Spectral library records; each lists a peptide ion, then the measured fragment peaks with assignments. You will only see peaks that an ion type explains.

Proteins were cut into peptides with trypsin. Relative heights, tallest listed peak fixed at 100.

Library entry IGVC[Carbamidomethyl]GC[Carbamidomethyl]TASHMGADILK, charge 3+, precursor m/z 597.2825
130.091 53 y1-NH3
133.041 40 immonium C(cam)
147.117 73 y1
171.119 100 b2
244.093 33 internal GAD
260.195 66 y2
317.131 40 internal GVC[Carbamidomethyl]
356.140 33 internal SHM
373.274 33 y3
378.089 61 internal C[Carbamidomethyl]GC[Carbamidomethyl]
488.318 38 y4
559.345 33 y5
616.372 60 y6
747.408 87 y7
760.835 53 y14^2
884.470 43 y8
971.491 74 y9
1042.510 33 y10
Assignment confidence: 0.99

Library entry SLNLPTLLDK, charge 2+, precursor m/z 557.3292
173.132 100 a2
183.117 29 b2-H2O
201.132 44 b2
245.115 25 y2-NH3
262.142 35 y2
294.181 41 internal LPT-H2O
312.196 42 internal LPT
315.177 26 b3
375.223 32 y3
426.243 15 internal NLPT
488.311 37 y4
540.299 26 internal PTLLD
589.347 15 y5
686.424 38 y6
913.506 12 y8
Assignment confidence: 0.99